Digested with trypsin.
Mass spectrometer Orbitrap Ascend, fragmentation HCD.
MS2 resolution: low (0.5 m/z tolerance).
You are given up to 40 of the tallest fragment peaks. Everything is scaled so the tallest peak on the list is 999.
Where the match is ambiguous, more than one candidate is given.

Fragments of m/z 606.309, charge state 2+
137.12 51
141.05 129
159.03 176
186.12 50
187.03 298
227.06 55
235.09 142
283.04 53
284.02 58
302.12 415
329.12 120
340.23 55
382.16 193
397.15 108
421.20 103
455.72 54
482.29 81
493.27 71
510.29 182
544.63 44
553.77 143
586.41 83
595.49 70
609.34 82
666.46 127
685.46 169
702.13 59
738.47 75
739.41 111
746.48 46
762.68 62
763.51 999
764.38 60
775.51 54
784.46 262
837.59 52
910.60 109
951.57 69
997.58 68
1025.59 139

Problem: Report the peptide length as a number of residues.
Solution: Its length is 11 residues.

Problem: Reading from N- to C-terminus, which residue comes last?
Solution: The residue is lysine (K).

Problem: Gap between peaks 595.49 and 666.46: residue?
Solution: That is a gap of 70.97, so it matches alanine (A) (residue mass 71.04).

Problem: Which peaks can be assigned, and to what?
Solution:
y5: 595.49
y6 +A: 666.46
y7 +P: 763.51
y7 2+: 382.16
y8 +F: 910.60
y8 2+: 455.72
y9 +D: 1025.59
b2 +GE: 187.03
b3 +D: 302.12
y1-H2O: 137.12
y7-NH3: 746.48
b3-H2O: 284.02
a2: 159.03
a4: 421.20
y7 iso1: 764.38

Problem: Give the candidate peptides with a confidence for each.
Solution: GEDFPANNIVK(+8.01) (confidence 99%)

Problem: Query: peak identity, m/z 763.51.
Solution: m/z 763.51 is assigned as y7, that is, the last 7 residues (PANNIVK), charge 1+.